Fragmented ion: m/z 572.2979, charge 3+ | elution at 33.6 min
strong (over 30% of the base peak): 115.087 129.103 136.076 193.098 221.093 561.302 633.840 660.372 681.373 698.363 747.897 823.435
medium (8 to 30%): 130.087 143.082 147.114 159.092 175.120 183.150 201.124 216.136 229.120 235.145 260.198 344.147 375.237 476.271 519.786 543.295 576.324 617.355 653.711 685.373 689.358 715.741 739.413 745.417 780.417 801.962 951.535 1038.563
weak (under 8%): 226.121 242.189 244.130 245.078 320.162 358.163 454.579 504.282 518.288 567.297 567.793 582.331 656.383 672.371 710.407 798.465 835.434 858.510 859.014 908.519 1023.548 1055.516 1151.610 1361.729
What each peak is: y1 = 175.12; y3 = 375.24; y4 = 504.28; y5 = 561.30; y6 = 660.37; y7 = 823.44; y8 = 951.54; y8++ = 476.27; y9 = 1038.56; y9++ = 519.79; y10++ = 576.32; y11++ = 633.84; y12++ = 698.36; y13++ = 747.90; b2 = 221.09; b3 = 320.16; b9 = 1055.52; y4-NH3++ = 244.13; y5-H2O = 543.30; y12-H2O++ = 689.36; a2 = 193.10; int(LS) = 201.12; int(SK) = 216.14; int(VE) = 229.12; int(ED) = 245.08; int(VED) = 344.15; int(EDL) = 358.16; imm Y = 136.08
Top candidate: GYVEDLSKYVGETVR
ID confidence: 99%
Modifications: none | Formula: C76H119N19O26 | Calculated monoisotopic mass: 1713.8574 Da | Mass error: +8.4 ppm | Bond coverage: 12 of 14 | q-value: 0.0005 | From protein: 4-hydroxy-3-methylbut-2-enyl diphosphate reductase (ispH, A0A1M6HHQ0) | Position in protein: 465-479 | Order not fixed by the main ion series: G1-Y2, T13-V14
Likely co-fragmented peptide: AAWDKILKPIQDKYVEELK [z=4] - b2 = 143.08; y1 = 147.11; y2 = 260.20; y4 = 518.29; y5 = 617.36; b6 = 685.37; y6 = 780.42; y7 = 908.52

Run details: The sample was prepared from Desulfofundulus sp. TPOSR. The sample: strain: TPOSR (DSM 110707); genome: GCF_011393055.1; material: cells; treatment: methanol (20 mM) as electron donor; time: mid-exponential phase. Proteolytic enzyme: trypsin. Tandem mass spectra were obtained on Orbitrap Exploris 480 by means of HCD fragmentation.